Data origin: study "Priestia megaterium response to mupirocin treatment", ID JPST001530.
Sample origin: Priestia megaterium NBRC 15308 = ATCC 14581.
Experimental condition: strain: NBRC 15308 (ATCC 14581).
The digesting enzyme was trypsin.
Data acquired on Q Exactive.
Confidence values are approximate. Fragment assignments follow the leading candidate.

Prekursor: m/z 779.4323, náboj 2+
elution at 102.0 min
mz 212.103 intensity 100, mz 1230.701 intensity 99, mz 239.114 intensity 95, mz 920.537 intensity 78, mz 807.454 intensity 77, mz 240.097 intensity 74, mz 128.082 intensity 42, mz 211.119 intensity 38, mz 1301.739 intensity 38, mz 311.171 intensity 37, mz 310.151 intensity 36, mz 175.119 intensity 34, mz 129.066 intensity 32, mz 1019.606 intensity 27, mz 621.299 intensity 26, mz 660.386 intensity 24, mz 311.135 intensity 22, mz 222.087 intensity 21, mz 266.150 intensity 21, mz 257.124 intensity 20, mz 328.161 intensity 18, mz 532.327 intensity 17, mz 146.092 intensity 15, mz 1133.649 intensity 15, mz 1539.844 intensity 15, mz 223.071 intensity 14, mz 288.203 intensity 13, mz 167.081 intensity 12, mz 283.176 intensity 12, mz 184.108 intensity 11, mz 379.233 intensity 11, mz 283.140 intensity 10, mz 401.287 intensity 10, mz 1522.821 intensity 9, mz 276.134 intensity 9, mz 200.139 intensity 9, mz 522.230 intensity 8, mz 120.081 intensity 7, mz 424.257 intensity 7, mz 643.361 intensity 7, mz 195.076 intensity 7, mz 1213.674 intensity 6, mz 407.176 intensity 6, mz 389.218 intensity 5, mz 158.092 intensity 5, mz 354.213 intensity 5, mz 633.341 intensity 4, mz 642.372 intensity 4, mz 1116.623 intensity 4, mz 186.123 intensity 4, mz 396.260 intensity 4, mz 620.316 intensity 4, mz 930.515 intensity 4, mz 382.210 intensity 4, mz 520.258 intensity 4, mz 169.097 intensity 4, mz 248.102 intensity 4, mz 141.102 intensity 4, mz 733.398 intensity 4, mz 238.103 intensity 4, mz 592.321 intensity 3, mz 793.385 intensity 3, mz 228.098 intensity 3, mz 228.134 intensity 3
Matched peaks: 175.119: y1 +R, 288.203: y2 +L, 401.287: y3 +L, 532.327: y4 +M, 660.386: y5 +Q, 807.454: y6 +F, 920.537: y7 +L, 1019.606: y8 +V, 1133.649: y9 +N, 1230.701: y10 +P, 1301.739: y11 +A, 257.124: b2 +QQ, 328.161: b3 +A, 158.092: y1-17, 643.361: y5-17, 1116.623: y9-17, 1213.674: y10-17, 239.114: b2-18, 240.097: b2-17, 310.151: b3-18, 311.135: b3-17, 522.230: b5-17, 620.316: b6-18, 621.299: b6-17, 733.398: b7-18, 141.102: internal AP-28, 169.097: internal AP, 184.108: internal PN-28, 212.103: internal PN, 276.134: internal FQ, 283.140: internal APN, 311.171: internal PNV, 382.210: internal APNV, 389.218: internal LFQ, 407.176: internal FQM, 424.257: internal PNVL, 520.258: internal LFQM, 120.081: Imm-F
Interpretation: QQAPNVLFQMLLR (confidence 0.99)
Modified residues: none
Precursor error: +0.2 ppm
Matched intensity: 76%
Bonds covered: 11 of 12
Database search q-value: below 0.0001
Observed mass: 1556.850 Da
Stretches of unproven order: none